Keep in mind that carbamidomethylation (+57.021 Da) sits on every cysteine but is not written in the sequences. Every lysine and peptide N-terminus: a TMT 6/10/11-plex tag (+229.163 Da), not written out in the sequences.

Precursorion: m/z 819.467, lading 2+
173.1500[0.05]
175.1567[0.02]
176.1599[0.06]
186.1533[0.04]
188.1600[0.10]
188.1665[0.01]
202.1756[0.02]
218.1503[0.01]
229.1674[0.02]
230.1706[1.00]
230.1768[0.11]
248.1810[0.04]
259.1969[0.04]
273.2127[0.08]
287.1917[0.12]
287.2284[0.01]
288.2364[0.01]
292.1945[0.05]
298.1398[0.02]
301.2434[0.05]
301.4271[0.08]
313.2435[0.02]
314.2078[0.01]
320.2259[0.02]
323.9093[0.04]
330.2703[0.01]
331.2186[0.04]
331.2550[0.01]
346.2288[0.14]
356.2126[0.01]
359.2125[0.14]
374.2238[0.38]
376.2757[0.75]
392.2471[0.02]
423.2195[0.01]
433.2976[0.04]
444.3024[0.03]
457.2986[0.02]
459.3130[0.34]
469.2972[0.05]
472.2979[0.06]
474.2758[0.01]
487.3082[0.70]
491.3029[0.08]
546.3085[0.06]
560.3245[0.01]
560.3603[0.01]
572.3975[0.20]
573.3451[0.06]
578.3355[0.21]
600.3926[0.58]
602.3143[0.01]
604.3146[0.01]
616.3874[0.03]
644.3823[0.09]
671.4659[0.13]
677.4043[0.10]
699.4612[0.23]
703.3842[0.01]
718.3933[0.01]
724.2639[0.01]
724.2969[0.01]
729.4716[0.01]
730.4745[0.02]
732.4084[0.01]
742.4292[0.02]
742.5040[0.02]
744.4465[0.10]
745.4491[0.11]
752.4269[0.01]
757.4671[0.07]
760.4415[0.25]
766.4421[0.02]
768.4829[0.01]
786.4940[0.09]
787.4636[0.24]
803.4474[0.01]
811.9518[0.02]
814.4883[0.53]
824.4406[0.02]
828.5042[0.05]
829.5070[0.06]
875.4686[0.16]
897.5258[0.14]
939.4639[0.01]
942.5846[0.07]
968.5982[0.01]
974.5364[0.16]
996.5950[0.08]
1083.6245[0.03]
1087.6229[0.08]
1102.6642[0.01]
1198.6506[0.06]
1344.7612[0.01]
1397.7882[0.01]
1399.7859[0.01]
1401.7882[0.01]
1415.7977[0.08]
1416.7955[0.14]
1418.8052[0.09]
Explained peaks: tag ion (230.1706); y1+ (376.2757); b3+ (487.3082); b4+ (600.3926); b6+ (814.4883); b2+ (374.2238); a3+ (459.3130); y5-CH4SO+ (760.4415); prec-CH4SO++ (787.4636); b5+ (699.4612); y3+ (578.3355); a4+ (572.3975); y7-CH4SO+ (974.5364); y6-CH4SO+ (875.4686); a2+ (346.2288); b7-CH4SO+ (897.5258); a5+ (671.4659); b1+ (287.1917); y4+ (677.4043); a6+ (786.4940); y2+ (491.3029); y8-CH4SO+ (1087.6229); b8-CH4SO+ (996.5950); b10-CH4SO+ (1198.6506); b3-H2O+ (469.2972); a1+ (259.1969); b9-CH4SO+ (1083.6245); y5+ (824.4406); y2-NH3+ (474.2758); b2-H2O+ (356.2126); y3-H2O+ (560.3245); int SLI (314.2078); y6+ (939.4639)
Call: GSLIVDM[+15.9949]VSDK
Estimated confidence: very strong, 99%
Molecular formula: C65[13C]8H126N14[15N]2O23S; Calculated monoisotopic mass: 1636.9112 Da; Matched intensity: 73%; Cleavages seen: 10 of 10; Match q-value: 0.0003; Protein's organism: Mus musculus; Measured neutral mass: 1636.919 Da; Order taken from the database: none
Probable co-eluting peptide: EITALAPSTM[+15.9949]K [z=2] - b2+ (472.2979); b3+ (573.3451); b4+ (644.3823); b5+ (757.4671); b6+ (828.5042)

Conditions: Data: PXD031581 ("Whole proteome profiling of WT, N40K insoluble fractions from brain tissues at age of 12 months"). Species sampled: Mus musculus. Sample conditions: run type: fraction series; material: hippocampus; time: 12 months of age; extract: RIPA-insoluble fraction (8 M urea, 2% SDS); tmt mix: wild type and N40K transgenic; fraction: 15. Peptides were generated by digestion with trypsin. Acquisition details: instrument Q Exactive HF, fragmentation HCD.